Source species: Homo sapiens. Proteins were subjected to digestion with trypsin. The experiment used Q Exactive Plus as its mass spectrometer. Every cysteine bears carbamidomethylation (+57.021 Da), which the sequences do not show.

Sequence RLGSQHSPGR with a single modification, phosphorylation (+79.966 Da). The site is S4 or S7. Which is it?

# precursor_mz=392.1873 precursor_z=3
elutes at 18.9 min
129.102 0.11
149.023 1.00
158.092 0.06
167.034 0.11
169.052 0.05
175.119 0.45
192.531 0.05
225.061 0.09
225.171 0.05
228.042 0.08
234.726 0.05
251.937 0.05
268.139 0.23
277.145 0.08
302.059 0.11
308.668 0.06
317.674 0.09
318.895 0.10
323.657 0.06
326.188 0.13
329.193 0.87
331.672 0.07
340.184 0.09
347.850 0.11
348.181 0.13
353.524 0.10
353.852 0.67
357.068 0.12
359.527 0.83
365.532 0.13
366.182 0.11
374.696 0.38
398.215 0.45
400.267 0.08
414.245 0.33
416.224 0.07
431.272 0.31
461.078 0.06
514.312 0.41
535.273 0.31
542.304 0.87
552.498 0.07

b6++ at 340.184, b4 at 414.245 and b5 at 542.304: consistent with S7, not with S4. S7 bears the modification, and the peptide is RLGSQHS[Phospho]PGR.

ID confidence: near certain, 99%
Peak assignments: y1 175.12, y3 329.19, b4 414.25, b5 542.30, b6++ 340.18, y1-NH3 158.09, y4-H3PO4 398.22, y5-H3PO4 535.27, y5-H3PO4++ 268.14, b6-NH3++ 331.67, b7-H3PO4++ 374.70, a5 514.31, p-H3PO4+++ 359.53